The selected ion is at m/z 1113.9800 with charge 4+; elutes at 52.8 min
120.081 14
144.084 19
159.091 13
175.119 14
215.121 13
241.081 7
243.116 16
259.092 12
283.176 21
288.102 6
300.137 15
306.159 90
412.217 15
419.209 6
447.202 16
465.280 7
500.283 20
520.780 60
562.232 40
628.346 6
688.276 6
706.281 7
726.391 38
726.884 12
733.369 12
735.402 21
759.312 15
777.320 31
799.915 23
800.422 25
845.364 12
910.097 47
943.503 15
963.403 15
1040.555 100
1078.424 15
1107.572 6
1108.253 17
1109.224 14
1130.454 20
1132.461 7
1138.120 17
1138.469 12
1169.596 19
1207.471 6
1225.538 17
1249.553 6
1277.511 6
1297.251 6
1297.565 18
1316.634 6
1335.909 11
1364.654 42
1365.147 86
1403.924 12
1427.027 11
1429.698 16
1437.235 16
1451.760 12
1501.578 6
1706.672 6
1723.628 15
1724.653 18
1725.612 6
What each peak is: {"y(10)": 1040.56, "y(2)": 306.16, "y(24)(2+) 13C": 1365.15, "y(10)(2+)": 520.78, "y(24)(3+)": 910.10, "y(24)(2+)": 1364.65, "y(14)(2+)": 726.39, "y(15)(2+) 13C": 800.42, "y(15)(2+)": 799.92, "int(PGK)": 283.18, "y(11)": 1169.60, "y(31)(3+)": 1225.54, "int(PPDH)": 447.20, "y(9)": 943.50, "int(PGKE)": 412.22, "imm(F)": 120.08, "y(1)": 175.12, "imm(W)": 159.09, "y(14)": 1451.76, "int(EE)": 259.09, "y(7)": 733.37, "b(29)(3+)": 1138.47, "int(EE-H2O)": 241.08, "b(25)(2+)": 1501.58, "y(34)(3+)": 1297.25, "b(15)": 1725.61}
Best hit: (ac)-MAGFDGSAWDEEEEEPPDHQYYNDFPGKEPPLGGVVDMR
Confidence: very likely
Could also be: none found
Modifications: acetylation on the N-terminus | Formula: C196H274N48O68S2 | Precursor error: +0.2 ppm | Intensity explained: 59% | Source protein: SHC-transforming protein 1 (SHC1, P29353) | Position in protein: 329-367 | Species: Homo sapiens | Observed mass: 4451.891 Da

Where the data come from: Species of origin: Homo sapiens. The protease used was trypsin. MS2 fragmentation method: HCD.